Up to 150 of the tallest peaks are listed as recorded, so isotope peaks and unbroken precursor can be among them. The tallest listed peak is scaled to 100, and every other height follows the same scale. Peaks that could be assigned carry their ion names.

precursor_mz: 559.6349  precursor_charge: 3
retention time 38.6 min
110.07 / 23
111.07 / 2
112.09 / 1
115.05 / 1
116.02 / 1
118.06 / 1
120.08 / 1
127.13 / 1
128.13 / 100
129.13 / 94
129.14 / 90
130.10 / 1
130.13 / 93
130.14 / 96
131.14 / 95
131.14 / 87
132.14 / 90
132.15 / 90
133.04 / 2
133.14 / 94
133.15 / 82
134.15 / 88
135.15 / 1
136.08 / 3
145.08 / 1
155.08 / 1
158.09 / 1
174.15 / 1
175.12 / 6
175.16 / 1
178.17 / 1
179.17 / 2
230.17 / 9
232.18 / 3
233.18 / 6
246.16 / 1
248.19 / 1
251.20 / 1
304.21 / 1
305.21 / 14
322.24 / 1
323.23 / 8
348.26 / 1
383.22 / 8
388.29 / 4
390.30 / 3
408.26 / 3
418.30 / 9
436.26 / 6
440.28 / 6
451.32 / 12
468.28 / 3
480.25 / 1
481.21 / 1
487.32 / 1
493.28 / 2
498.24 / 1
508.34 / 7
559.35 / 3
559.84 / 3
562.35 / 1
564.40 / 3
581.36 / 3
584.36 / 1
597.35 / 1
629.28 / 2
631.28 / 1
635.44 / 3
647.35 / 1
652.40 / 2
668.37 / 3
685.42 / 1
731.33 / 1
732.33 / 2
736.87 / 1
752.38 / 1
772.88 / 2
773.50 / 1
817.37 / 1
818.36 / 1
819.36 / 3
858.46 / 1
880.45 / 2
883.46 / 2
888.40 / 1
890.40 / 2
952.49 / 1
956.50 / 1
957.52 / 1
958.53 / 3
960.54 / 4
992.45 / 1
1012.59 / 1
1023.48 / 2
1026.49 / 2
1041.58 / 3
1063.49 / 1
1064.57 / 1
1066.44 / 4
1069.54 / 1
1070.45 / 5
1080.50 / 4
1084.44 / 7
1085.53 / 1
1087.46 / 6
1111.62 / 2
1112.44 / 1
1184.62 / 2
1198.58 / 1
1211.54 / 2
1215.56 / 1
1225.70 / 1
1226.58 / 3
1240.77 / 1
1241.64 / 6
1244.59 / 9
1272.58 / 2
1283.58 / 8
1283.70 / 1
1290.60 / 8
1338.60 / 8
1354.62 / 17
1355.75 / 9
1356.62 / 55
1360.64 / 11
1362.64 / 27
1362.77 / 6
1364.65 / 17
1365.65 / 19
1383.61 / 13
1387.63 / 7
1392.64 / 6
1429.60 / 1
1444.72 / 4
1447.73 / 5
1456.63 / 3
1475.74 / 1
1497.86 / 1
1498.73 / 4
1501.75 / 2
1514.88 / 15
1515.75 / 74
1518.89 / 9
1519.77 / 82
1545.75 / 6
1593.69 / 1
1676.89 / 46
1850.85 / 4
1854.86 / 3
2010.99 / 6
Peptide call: no reliable match
Measured neutral mass: 1675.883 Da

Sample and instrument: Species: Rattus norvegicus. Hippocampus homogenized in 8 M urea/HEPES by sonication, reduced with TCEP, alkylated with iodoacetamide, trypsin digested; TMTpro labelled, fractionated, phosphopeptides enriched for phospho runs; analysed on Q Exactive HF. Conditions of this sample: material: hippocampus; time: aged (70 weeks old at start); tmt mix: ethanol gavage and water gavage rats; fraction: 4. For digestion, trypsin was used. MS used: Q Exactive HF.